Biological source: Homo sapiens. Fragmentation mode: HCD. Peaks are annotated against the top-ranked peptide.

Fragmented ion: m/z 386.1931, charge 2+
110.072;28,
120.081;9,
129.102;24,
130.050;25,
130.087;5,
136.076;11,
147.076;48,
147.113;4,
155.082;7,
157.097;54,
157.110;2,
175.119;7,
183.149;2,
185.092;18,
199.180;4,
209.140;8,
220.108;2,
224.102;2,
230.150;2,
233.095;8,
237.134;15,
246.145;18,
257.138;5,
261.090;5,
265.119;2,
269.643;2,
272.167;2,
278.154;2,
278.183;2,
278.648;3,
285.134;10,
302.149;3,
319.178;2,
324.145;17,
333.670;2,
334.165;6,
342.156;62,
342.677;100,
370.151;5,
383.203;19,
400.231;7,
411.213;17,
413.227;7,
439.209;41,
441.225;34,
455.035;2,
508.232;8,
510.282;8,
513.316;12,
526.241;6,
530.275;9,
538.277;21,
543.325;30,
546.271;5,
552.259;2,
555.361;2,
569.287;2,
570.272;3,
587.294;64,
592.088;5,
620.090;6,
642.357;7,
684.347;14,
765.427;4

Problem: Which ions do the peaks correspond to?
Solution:
y1 +Q 147.076
y2 +V 246.145
y3 +H 383.203
y4 +F 530.275
y5 +G 587.294
y6 +P 684.347
y6^2+ 342.677
b2 +SP 185.092
b5 +GFH 526.241
y1-NH3 130.050
y5-NH3 570.272
y6-NH3^2+ 334.165
b3-H2O 224.102
b5-H2O 508.232
a2 157.097
PG internal 155.082
HV-CO internal 209.140
HV internal 237.134
FH-CO internal 257.138
FH internal 285.134
PGF internal 302.149
GFH internal 342.156
PGFH internal 439.209
GFHV internal 441.225
PGFHV internal 538.277
H immonium 110.072
F immonium 120.081

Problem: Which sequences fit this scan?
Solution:
  SPGFHVQ, 99%

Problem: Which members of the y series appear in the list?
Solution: y1, y2, y3, y4, y5 and y6.

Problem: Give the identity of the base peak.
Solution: m/z 342.677, ion y6^2+, the last 6 residues (PGFHVQ), charge 2+.

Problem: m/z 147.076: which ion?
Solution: At m/z 147.076: y1, corresponding to the last residue (Q), charge 1+.

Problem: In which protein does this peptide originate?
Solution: Cysteine-rich secretory protein LCCL domain-containing 2 (CRISPLD2, Q9H0B8), residues 123 to 129.